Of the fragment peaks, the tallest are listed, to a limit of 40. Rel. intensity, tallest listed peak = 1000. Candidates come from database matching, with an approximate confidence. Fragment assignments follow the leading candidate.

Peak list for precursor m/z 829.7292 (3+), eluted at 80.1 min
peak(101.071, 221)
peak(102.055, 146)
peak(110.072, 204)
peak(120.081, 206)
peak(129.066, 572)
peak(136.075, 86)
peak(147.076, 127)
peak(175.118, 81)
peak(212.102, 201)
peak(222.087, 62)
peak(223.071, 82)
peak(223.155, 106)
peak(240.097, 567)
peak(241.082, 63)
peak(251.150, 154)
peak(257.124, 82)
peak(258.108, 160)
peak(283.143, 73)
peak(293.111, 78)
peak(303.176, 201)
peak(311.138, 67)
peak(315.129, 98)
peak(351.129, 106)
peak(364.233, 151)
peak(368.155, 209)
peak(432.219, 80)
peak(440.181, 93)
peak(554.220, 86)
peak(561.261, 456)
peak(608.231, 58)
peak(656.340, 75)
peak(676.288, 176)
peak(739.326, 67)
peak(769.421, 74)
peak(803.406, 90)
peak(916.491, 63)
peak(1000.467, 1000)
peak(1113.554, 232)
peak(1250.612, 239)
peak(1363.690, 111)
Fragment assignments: 101.071 is imm. Q; 102.055 is a1; 110.072 is imm. H; 120.081 is imm. F; 136.075 is imm. Y; 175.118 is y1; 212.102 is PN internal; 223.155 is LH-CO internal; 240.097 is b2-H2O; 241.082 is b2-NH3; 251.150 is LH internal; 257.124 is QQ internal; 258.108 is b2; 283.143 is FY-CO internal; 293.111 is YE internal; 303.176 is y2; 311.138 is FY internal; 315.129 is QN[Deamidated]A internal; 364.233 is ILH internal; 368.155 is b3-H2O; 432.219 is y3; 440.181 is FYE internal; 554.220 is b5-H2O; 561.261 is y4; 676.288 is y5; 803.406 is y13(2+); 1000.467 is y8; 1113.554 is y9; 1250.612 is y10; 1363.690 is y11
Candidates, best first:
  EQQN[Deamidated]AFYEILHLPNLN[Deamidated]EEQR, probability 0.85
  EQQNAFYEILHLPNLN[Deamidated]EEQR isolated at M+1, probability 0.05
Formula: C109H163N29O38
Monoisotopic mass: 2486.1714 Da
Cleavages seen: 11 of 19
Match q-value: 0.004
Protein: Immunoglobulin G-binding protein A (spa, P38507)
Taxon: Staphylococcus aureus
Measured neutral mass: 2486.166 Da
Order not shown by the fragments: E1-Q2, Q3-Y7, E8-I9, P13-L15

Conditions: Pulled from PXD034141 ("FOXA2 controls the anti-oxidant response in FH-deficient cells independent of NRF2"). The analysed material came from Mus musculus. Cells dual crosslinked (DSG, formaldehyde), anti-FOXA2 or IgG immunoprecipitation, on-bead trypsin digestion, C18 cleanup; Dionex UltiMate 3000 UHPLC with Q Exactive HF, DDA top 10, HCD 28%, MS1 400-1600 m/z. Recorded for this sample: strain: Fh1fl/fl cell line; material: cells; genotype: wild type (Fh1 floxed); time: 48 hours culture; extract: RIME immunoprecipitation, on-bead tryptic digest. The digesting enzyme was trypsin. Instrument and fragmentation method: Q Exactive HF, HCD.